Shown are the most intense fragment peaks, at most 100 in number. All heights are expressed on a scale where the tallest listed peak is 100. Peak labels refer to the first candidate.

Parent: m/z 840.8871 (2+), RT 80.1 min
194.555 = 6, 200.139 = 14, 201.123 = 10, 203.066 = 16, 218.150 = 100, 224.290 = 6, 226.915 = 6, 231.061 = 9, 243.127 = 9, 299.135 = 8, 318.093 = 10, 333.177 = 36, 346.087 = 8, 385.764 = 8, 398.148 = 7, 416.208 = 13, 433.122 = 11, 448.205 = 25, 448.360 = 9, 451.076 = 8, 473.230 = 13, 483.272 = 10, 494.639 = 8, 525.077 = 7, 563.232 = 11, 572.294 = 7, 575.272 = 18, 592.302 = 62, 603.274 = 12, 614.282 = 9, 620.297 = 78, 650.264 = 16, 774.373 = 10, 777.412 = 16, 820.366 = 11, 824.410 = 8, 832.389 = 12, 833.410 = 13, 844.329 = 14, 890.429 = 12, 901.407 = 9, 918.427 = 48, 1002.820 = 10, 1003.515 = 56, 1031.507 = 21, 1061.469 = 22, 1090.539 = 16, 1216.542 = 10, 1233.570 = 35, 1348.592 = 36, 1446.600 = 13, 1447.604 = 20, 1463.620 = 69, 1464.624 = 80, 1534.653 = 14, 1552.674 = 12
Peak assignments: 200.139 -> y2-H2O, 201.123 -> y2-NH3, 203.066 -> int(SD), 218.150 -> y2, 231.061 -> int(DD), 299.135 -> int(PGSG), 318.093 -> int(SDD), 333.177 -> y3, 346.087 -> int(DDD), 416.208 -> b3, 433.122 -> int(SDDD), 448.205 -> y4, 473.230 -> b4, 563.232 -> y5, 592.302 -> a5, 603.274 -> b5-NH3, 620.297 -> b5, 650.264 -> y6, 774.373 -> b7, 820.366 -> y8, 890.429 -> a9, 901.407 -> b9-NH3, 918.427 -> b9, 1003.515 -> a10, 1031.507 -> b10, 1061.469 -> y11, 1216.542 -> b12-NH3, 1233.570 -> b12, 1348.592 -> b13, 1446.600 -> b14-NH3, 1447.604 -> b14-NH3 13C, 1463.620 -> b14, 1464.624 -> b14 13C, 1534.653 -> b15
Rank 1: RMQGFPGSGISDDDAK, probability 0.99
Elemental formula: C69H109N21O26S
Explained intensity: 81%
Source protein: Cytochrome c (pscC, O07091)
Residues: 181-196
Stretches of unproven order: R1-Q3, P6-G7

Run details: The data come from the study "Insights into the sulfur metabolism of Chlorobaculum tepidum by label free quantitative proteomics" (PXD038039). Organism(s): Chlorobaculum tepidum TLS. Sample details: material: whole cell lysate; time: 40 hours post incubation. Peptides were produced with trypsin as the protease. Fragmentation was carried out by HCD.